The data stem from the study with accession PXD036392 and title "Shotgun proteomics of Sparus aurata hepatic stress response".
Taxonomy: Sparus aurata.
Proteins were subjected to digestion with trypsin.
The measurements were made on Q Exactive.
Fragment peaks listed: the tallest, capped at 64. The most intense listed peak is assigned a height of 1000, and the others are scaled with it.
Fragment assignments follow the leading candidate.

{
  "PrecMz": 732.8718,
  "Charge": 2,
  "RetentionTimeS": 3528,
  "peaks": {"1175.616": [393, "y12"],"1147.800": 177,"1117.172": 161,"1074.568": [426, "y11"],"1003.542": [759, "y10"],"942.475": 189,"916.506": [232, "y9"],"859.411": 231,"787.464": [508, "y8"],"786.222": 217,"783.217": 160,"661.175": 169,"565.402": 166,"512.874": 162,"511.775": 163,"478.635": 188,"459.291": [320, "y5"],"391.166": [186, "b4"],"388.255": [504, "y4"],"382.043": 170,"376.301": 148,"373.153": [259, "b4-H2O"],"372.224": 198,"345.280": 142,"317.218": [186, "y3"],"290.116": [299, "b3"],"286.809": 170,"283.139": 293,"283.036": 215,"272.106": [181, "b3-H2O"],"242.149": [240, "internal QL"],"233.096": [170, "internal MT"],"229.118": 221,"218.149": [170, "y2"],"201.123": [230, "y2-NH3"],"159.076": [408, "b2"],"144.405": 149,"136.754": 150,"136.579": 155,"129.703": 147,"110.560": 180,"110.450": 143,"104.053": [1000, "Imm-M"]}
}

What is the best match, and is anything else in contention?
TGMTASESQLAAVAK [99%]

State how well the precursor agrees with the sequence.
Referenced to the computed m/z of 732.8718, the error is 0.0 ppm.

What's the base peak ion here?
The peak at m/z 104.053 is the ion Imm-M, which here means the immonium ion of methionine.

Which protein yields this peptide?
Allantoate amidinohydrolase (allc, A0A671TY32), residues 110 to 124.

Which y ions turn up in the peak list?
y2, y3, y4, y5, y8, y9, y10, y11 and y12.